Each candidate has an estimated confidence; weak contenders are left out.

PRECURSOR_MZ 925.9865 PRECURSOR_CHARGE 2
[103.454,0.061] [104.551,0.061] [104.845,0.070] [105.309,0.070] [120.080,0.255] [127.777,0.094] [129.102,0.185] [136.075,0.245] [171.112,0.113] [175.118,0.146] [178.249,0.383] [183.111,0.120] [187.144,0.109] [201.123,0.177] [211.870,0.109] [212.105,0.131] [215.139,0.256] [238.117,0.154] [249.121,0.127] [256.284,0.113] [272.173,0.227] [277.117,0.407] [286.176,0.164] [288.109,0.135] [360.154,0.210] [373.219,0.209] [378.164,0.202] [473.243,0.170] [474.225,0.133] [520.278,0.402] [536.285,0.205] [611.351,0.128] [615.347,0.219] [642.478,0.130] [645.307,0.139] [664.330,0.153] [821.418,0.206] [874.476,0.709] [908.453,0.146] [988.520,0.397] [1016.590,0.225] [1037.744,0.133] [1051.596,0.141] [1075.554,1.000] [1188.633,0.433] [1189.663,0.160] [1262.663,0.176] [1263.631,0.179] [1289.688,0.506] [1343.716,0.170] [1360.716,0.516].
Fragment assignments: y(1) (175.118); y(2) (272.173); y(3) (373.219); y(4) (536.285); y(7) (874.476); y(8) (988.520); y(9) (1075.554); y(10) (1188.633); y(11) (1289.688); y(12) (1360.716); b(2) (277.117); b(3) (378.164); b(3)-H2O (360.154); b(4)-H2O (473.243); a(2) (249.121); internal-LS-H2O (183.111); internal-TL-CO (187.144); internal-LS (201.123); internal-TL (215.139); internal-TLA (286.176); immonium F (120.080); immonium Y (136.075)
Call: FETLATLSNPLQYTPR - 99%
Formula: C84H131N21O26
Calculated monoisotopic mass: 1849.9574 Da
Mass error: +0.6 ppm
Share of listed intensity explained: 60%
Measured neutral mass: 1849.958 Da
Residues whose order the peaks leave open: F1-E2, P10-Q12

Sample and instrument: Recorded for this sample: organism: Saccharomyces cerevisiae. Cleavage enzyme: trypsin. Method used for fragmentation: HCD.